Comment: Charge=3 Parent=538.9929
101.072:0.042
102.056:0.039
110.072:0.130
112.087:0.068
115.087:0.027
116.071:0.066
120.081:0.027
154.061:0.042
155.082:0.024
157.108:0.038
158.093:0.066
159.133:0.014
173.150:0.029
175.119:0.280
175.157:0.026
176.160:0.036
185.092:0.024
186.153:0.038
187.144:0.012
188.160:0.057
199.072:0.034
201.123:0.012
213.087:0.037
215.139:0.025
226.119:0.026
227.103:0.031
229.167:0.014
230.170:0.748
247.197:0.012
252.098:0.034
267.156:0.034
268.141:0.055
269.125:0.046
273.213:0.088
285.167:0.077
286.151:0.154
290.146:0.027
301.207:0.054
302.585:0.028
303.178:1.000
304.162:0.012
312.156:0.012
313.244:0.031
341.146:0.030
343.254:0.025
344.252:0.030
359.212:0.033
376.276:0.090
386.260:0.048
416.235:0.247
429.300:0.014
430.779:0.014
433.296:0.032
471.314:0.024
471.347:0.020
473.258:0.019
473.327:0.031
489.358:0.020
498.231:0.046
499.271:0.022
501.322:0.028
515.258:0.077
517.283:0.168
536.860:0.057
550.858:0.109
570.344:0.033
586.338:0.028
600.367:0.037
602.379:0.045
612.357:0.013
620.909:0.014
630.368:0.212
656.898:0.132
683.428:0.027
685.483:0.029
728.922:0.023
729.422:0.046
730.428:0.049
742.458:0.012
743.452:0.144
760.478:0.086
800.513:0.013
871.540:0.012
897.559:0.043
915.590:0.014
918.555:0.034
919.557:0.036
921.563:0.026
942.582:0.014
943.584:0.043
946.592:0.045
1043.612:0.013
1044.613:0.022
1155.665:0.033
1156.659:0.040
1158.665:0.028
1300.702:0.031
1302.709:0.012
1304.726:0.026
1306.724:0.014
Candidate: (tmt)-ADTLLK(tmt)PDQR
Probability correct: 99%
Competing matches: n/a
PTMs: a TMT 6/10/11-plex tag on the N-terminus and a TMT 6/10/11-plex tag on K6 | Molecular formula: C65[13C]8H125N17[15N]2O21 | Precursor error: +3.8 ppm | Explained intensity: 65% | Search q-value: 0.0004 | Precursor neutral mass: 1613.957 Da | Residues whose order the peaks leave open: P7-D8
Identified fragments: y1 = 175.119, y2 = 303.178, y4 = 515.258, y8++ = 600.367, b1 = 301.207, b2 = 416.235, b3 = 517.283, b4 = 630.368, b5 = 743.452, b6++ = 550.858, b8++ = 656.898, y1-H2O = 157.108, y1-NH3 = 158.093, y2-H2O = 285.167, y2-NH3 = 286.151, y4-NH3 = 498.231, b3-H2O = 499.271, b4-H2O = 612.357, a1 = 273.213, int PD-CO = 185.092, int TL-CO = 187.144, int PD = 213.087, int TL = 215.139, int PDQ = 341.146, int LK(tmt) = 471.347, int K(tmt)PD = 570.344, int LK(tmt)PD = 683.428, int TLLK(tmt) = 685.483, Q immonium = 101.072, R-NH3 immonium = 112.087, tag ion = 230.170

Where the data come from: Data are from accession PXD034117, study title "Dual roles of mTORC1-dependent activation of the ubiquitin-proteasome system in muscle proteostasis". The sample is from Mus musculus. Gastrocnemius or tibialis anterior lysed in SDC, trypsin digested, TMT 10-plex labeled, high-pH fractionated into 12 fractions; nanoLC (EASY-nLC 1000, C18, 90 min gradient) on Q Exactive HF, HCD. Experimental condition: material: skeletal muscle. Proteins were subjected to digestion with trypsin. These spectra were measured on Q Exactive HF.